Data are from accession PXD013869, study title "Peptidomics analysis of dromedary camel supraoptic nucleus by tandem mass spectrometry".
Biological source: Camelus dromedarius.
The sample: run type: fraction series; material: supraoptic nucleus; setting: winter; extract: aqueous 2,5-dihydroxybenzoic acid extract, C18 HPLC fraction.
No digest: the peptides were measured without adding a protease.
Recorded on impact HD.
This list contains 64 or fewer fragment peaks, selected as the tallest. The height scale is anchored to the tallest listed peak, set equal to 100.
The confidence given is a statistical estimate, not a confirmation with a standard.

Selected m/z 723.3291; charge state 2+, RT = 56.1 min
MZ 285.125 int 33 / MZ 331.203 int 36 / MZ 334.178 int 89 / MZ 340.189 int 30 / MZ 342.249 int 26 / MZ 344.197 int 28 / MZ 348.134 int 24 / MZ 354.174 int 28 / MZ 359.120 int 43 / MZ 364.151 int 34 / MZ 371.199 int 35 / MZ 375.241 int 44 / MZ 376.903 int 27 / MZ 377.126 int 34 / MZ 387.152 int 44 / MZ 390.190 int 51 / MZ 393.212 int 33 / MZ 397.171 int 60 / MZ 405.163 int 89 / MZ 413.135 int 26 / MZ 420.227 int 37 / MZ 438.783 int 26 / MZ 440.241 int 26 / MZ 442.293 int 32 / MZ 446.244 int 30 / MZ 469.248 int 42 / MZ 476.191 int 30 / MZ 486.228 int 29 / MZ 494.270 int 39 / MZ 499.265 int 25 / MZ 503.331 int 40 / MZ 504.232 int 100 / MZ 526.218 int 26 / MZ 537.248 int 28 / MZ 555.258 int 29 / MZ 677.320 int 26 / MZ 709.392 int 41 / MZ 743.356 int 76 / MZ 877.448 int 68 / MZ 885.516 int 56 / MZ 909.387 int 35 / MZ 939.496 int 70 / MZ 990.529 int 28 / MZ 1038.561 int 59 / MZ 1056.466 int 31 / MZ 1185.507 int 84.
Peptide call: TKTYGEDNFEEL (90%)
Modified residues: none
Bonds covered: 5 of 11
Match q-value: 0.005
Protein: Secretogranin-3 (Cadr_000005340, A0A5N4E2H9)
Interpreted peaks: b3 at 331.203 | y3 at 390.190 | b4 at 494.270 | y4 at 537.248 | b8 at 909.387 | b9 at 1056.466 | b10 at 1185.507